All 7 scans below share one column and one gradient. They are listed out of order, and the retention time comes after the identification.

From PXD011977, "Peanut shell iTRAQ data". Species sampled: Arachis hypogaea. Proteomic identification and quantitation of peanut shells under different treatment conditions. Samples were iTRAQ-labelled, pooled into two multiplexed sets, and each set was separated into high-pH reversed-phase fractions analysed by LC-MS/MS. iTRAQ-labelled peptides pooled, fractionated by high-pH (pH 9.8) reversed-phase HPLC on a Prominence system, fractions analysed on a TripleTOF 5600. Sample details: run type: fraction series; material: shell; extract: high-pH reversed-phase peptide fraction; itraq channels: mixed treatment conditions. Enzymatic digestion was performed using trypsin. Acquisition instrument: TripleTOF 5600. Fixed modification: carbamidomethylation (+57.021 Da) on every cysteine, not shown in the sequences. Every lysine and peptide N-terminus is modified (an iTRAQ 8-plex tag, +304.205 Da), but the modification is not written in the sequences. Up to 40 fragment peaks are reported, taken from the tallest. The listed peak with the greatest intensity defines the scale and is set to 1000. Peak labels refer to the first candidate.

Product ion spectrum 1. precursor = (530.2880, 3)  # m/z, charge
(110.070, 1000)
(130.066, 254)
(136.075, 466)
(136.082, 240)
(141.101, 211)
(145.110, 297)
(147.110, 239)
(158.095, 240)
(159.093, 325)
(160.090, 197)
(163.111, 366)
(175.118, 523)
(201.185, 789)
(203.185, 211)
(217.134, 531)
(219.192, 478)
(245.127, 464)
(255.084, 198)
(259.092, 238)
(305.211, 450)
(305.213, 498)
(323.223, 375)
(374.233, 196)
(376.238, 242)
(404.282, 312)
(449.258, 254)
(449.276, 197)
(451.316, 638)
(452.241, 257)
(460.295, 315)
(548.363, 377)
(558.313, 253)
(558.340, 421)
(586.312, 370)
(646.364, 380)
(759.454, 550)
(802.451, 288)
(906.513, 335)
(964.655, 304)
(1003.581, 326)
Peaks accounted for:
175.118: y1 +R
460.295: y4 +VVS
646.364: y5 +W
759.454: y6 +I
906.513: y7 +F
1003.581: y8 +P
449.258: b2 +SG
158.095: y1-NH3
245.127: y2-NH3
558.340: a3
110.070: immonium H
159.093: immonium W
305.211: cleaved tag
Rank 1: SGHPFIWVVSR (near certain, 99%)
RT: 22.4 min

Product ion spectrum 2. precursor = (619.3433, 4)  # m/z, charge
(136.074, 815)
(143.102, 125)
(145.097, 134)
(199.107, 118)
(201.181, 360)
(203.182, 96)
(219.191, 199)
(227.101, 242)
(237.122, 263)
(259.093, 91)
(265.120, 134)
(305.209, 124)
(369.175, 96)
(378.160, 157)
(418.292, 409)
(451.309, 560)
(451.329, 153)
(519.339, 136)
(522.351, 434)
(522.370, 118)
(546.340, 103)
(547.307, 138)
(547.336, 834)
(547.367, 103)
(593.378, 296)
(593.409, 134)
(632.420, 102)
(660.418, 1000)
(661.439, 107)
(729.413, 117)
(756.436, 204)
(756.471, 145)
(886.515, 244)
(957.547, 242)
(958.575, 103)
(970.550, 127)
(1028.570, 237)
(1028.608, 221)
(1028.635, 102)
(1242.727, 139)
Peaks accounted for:
451.309: y1 +K
522.351: y2 +A
593.378: y3 +A
756.436: y4 +Y
970.550: y6 +DV
418.292: b1 +I
547.336: b2 +E
660.418: b3 +L
886.515: b5 +PE
957.547: b6 +A
1028.608: b7 +A
1242.727: b9 +IT
519.339: a2
632.420: a3
199.107: int(PE-CO)
227.101: int(PE)
369.175: int(PEAA)
378.160: int(YVD)
136.074: immonium Y
305.209: cleaved tag
Rank 1: IELPEAAITYVDVYAAK (near certain, 99%)
RT: 54.0 min

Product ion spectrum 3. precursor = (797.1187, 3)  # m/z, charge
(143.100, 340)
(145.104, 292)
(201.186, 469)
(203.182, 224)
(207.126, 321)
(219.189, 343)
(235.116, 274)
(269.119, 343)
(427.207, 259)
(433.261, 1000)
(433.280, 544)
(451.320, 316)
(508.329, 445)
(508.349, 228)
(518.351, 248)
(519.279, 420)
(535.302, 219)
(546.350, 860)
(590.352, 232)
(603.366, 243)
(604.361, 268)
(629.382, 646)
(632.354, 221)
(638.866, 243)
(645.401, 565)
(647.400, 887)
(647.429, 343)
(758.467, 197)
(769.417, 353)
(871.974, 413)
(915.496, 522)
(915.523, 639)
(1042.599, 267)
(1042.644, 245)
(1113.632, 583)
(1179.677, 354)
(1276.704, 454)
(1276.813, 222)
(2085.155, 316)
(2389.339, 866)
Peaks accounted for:
451.320: y1 +K
508.349: y2 +G
645.401: y3 +H
1042.644: y8
1179.677: y9 +H
590.352: y9++
638.866: y10++ +P
871.974: y15++
433.280: b1 +Q
546.350: b2 +L
647.400: b3 +T
915.523: b6 +PGN
1113.632: b8 +PT
629.382: b3-H2O
518.351: a2
Rank 1: QLTPGNPTPHGGGLIHGK (near certain, 99%)
RT: 9.1 min

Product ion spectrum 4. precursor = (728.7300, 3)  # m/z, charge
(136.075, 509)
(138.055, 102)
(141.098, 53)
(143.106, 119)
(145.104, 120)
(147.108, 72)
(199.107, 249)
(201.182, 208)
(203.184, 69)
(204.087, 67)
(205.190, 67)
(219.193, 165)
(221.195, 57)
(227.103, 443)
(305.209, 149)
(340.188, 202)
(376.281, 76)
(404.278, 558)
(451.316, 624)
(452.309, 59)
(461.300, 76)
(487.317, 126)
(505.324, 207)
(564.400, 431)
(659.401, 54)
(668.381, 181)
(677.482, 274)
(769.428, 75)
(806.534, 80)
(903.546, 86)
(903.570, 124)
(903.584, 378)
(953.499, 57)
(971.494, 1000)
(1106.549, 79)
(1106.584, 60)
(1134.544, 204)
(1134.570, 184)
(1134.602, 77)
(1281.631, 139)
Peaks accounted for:
451.316: y1 +K
564.400: y2 +L
677.482: y3 +L
806.534: y4 +E
903.584: y5 +P
404.278: b1 +V
505.324: b2 +T
668.381: b3 +Y
769.428: b4 +T
971.494: b6 +SD
1134.570: b7 +Y
1281.631: b8 +F
487.317: b2-H2O
953.499: b6-H2O
376.281: a1
199.107: int(PE-CO)
227.103: int(PE)
340.188: int(PEL)
136.075: immonium Y
305.209: cleaved tag
Rank 1: VTYTSDYFPELLK (near certain, 99%)
RT: 41.2 min

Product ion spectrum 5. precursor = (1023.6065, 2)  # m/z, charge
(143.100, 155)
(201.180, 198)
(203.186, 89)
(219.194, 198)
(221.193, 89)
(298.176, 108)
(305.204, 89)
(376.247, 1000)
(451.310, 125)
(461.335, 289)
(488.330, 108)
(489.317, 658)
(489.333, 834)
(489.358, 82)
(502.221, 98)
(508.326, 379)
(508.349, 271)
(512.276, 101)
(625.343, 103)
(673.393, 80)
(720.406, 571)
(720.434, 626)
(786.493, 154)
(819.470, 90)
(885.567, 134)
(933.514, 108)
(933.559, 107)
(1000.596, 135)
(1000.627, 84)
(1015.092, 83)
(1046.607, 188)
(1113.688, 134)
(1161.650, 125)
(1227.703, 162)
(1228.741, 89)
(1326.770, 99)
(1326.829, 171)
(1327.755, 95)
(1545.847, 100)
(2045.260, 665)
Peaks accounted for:
451.310: y1 +K
508.349: y2 +G
720.406: y4 +PD
819.470: y5 +V
933.514: y6 +N
1046.607: y7 +I
1161.650: y8 +D
376.247: b1 +A
489.333: b2 +L
786.493: b5 +PSL
885.567: b6 +V
1000.596: b7 +D
1113.688: b8 +I
1227.703: b9 +N
1326.770: b10 +V
461.335: a2
1015.092: p-NH3++
298.176: int(LPS)
Rank 1: ALPSLVDINVPDGK (near certain, 99%)
RT: 34.7 min

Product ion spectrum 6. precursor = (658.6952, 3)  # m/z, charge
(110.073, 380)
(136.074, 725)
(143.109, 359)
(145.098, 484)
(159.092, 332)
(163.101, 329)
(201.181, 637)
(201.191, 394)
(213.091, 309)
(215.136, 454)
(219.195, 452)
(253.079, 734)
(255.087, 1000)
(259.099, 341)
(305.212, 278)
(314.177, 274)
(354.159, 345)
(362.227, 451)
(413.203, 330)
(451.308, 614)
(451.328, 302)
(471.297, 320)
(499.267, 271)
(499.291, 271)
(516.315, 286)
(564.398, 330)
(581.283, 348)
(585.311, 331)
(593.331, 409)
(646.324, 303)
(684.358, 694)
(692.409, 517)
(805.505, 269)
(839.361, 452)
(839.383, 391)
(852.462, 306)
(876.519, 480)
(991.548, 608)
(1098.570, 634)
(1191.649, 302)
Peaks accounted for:
593.331: y5
692.409: y6 +V
805.505: y7 +L
876.519: y8 +A
991.548: y9 +D
1191.649: y11 +SL
362.227: b1 +G
499.291: b2 +H
314.177: b3++ +Q
684.358: b4 +G
1098.570: b8
585.311: b9++ +A
852.462: b6-H2O
471.297: a2
110.073: immonium H
305.212: cleaved tag
Rank 1: GHQGVSLDALVGIFTR (near certain, 99%)
RT: 48.0 min

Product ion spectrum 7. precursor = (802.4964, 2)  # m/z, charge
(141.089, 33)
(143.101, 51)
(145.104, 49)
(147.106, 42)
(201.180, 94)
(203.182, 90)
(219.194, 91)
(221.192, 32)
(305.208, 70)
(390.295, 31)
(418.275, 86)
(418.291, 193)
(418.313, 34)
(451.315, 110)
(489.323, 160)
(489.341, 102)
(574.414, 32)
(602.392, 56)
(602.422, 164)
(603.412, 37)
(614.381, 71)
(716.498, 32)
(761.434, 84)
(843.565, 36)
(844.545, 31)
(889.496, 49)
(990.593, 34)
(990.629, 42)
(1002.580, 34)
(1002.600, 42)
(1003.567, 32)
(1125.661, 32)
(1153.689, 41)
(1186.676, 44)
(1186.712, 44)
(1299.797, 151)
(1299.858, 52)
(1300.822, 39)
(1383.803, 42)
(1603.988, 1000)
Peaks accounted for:
451.315: y1 +K
614.381: y2 +Y
889.496: y4 +QF
1002.600: y5 +L
1186.712: y7 +AI
418.291: b1 +L
489.341: b2 +A
602.422: b3 +I
843.565: b5 +LQ
990.629: b6 +F
1153.689: b7 +Y
390.295: a1
574.414: a3
Rank 1: LAILQFYK (near certain, 99%)
RT: 44.6 min